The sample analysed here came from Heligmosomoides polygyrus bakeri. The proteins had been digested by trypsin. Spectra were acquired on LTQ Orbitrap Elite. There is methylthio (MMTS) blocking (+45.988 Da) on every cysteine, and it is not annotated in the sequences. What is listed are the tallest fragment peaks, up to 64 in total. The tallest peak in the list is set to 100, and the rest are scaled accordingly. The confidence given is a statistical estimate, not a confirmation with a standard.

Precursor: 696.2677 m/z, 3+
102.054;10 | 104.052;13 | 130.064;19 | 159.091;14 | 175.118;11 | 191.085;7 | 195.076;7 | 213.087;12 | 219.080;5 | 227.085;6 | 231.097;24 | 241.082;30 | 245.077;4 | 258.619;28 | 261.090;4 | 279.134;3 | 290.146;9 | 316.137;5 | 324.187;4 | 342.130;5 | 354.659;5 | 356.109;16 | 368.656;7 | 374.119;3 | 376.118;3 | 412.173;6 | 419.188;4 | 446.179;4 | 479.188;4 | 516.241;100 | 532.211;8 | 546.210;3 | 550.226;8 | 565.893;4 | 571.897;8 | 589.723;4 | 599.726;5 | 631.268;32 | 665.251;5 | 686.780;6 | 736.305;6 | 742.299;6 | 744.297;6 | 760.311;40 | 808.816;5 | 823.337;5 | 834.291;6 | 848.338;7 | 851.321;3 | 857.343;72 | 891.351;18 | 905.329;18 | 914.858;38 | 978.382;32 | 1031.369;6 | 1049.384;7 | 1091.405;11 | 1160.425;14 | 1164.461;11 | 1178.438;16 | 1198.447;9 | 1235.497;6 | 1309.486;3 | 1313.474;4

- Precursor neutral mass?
  The value is 2085.781 Da, the product of (m/z − 1.00728) and 3.

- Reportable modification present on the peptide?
  None to report.

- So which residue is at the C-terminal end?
  Arginine, R.

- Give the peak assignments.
  516.241 is y4; 857.343 is y14^2+; 760.311 is y6; 914.858 is y15^2+; 631.268 is y5; 978.382 is y8; 241.082 is b2-18; 231.097 is a2; 891.351 is y7; 905.329 is b8-18; 356.109 is b3-18; 1178.438 is b10-18; 159.091 is Imm-W; 104.052 is Imm-M; 213.087 is int. DP; 1091.405 is b9-18; 1164.461 is y9; 175.118 is y1; 102.054 is a1; 290.146 is y2; 550.226 is int. PEDHA; 571.897 is y14^3+; 191.085 is int. SM-28; 848.338 is y14-18^2+; 736.305 is int. PEDHAW; 686.780 is y11^2+; 744.297 is y12^2+; 834.291 is b7-18; 742.299 is y6-18; 1235.497 is y10; 219.080 is int. SM; 808.816 is y13^2+; 316.137 is y5^2+; 342.130 is int. EDP; 589.723 is b10-18^2+; 419.188 is y3; 479.188 is int. PEDH; 245.077 is int. ED; 261.090 is int. ME; 446.179 is y7^2+; 1309.486 is b11-18; 376.118 is int. MED; 546.210 is b9-18^2+; 374.119 is b3

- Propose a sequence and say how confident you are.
  EEDPEDHAWSMEDPEDR
Match confidence: almost certain, 99%